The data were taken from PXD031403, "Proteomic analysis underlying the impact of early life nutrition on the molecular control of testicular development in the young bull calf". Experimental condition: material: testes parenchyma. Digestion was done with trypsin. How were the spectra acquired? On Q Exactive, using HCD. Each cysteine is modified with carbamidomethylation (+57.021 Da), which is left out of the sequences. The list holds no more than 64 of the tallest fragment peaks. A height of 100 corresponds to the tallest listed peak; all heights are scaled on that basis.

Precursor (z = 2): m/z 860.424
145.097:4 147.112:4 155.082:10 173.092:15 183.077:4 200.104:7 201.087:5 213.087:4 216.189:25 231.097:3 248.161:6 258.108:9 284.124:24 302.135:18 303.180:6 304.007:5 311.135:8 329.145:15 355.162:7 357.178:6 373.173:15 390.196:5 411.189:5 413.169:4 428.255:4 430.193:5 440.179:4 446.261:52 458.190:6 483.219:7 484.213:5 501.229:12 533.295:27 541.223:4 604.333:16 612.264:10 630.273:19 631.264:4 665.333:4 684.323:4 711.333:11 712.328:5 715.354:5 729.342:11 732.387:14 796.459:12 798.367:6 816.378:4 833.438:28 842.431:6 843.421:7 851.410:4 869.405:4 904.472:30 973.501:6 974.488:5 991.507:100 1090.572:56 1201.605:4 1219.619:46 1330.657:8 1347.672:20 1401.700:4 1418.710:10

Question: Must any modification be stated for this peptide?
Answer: Nope.

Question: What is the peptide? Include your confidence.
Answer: {"ATEAQEVSATQASPTTK": 0.99}

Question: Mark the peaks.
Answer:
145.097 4 a2
147.112 4 y1
155.082 10 b2-H2O
173.092 15 b2
183.077 4 int. EA-H2O
200.104 7 int. AQ
201.087 5 int. EA
213.087 4 int. TE-H2O
216.189 25 n/a
231.097 3 int. TE
248.161 6 y2
258.108 9 int. QE
284.124 24 b3-H2O
302.135 18 b3
303.180 6 n/a
304.007 5 n/a
311.135 8 int. EAQ-H2O
329.145 15 int. EAQ
355.162 7 b4-H2O
357.178 6 int. QEV
373.173 15 b4
390.196 5 n/a
411.189 5 n/a
413.169 4 n/a
428.255 4 y4-H2O
430.193 5 int. TEAQ
440.179 4 n/a
446.261 52 y4
458.190 6 int. EAQE
483.219 7 b5-H2O
484.213 5 n/a
501.229 12 b5
533.295 27 y5
541.223 4 n/a
604.333 16 y6
612.264 10 b6-H2O
630.273 19 b6
631.264 4 n/a
665.333 4 y13-H2O^2+
684.323 4 n/a
711.333 11 b7-H2O
712.328 5 n/a
715.354 5 y7-NH3
729.342 11 b7
732.387 14 y7
796.459 12 n/a
798.367 6 b8-H2O
816.378 4 b8
833.438 28 y8
842.431 6 n/a
843.421 7 n/a
851.410 4 p-H2O^2+
869.405 4 b9-H2O
904.472 30 y9
973.501 6 y10-H2O
974.488 5 y10-NH3
991.507 100 y10
1090.572 56 y11
1201.605 4 y12-H2O
1219.619 46 y12
1330.657 8 y13-NH3
1347.672 20 y13
1401.700 4 y14-NH3
1418.710 10 y14

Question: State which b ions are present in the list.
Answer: b2, b3, b4, b5, b6, b7 and b8.

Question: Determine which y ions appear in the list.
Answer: y1, y2, y4, y5, y6, y7, y8, y9, y10, y11, y12, y13 and y14.